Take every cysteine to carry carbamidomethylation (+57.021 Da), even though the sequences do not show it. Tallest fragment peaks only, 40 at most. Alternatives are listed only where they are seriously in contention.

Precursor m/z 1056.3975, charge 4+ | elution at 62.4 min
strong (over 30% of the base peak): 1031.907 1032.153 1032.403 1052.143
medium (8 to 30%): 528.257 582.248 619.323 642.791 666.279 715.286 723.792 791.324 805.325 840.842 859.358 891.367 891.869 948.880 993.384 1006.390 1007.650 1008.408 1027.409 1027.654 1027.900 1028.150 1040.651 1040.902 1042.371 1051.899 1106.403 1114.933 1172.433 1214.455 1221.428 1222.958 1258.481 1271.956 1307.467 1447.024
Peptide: DIESHYNKDNDDYATDDGAGDDDDS(ph)DNDLRS(ph)PLM(ox)SR
Confidence: 0.90
Alternative assignments: nothing close
Elemental formula: C161H242N48O80P2S
Monoisotopic mass: 4221.5540 Da
Error: +1.6 ppm
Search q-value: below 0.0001
Protein's organism: Arabidopsis thaliana
Measured neutral mass: 4221.561 Da
Fragment ions:
* 528.257 = y8^2
* 582.248 = b5
* 619.323 = y5
* 642.791 = y10^2
* 666.279 = b11^2
* 715.286 = b12-NH3^2
* 723.792 = b12^2
* 805.325 = b13^2
* 840.842 = b14^2
* 859.358 = b7
* 891.367 = b15^2
* 891.869 = b15^2 iso1
* 948.880 = b16^2
* 993.384 = y17-H3PO4^2
* 1006.390 = b17^2
* 1031.907 = precursor-H3PO4^4
* 1032.153 = precursor-H3PO4^4 iso1
* 1032.403 = precursor-H3PO4^4 iso2
* 1042.371 = y17^2
* 1051.899 = precursor-H2O^4
* 1052.143 = precursor-NH3^4
* 1106.403 = y19^2
* 1114.933 = y20-H3PO4^2
* 1172.433 = y21-H3PO4^2
* 1214.455 = y31^3
* 1221.428 = y21^2
* 1222.958 = y22-H3PO4^2
* 1258.481 = y23-H3PO4^2
* 1271.956 = y22^2
* 1307.467 = y23^2

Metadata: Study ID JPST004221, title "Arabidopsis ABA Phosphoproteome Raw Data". Sample origin: Arabidopsis thaliana. Sample conditions: strain: Col-0; genotype: wild type; material: root; treatment: abscisic acid (ABA); dose: 50 µM; time: 0 min; extract: phosphopeptide enrichment (HAMMOC). The peptides come from proteins digested with trypsin. These are HCD spectra acquired on Q Exactive.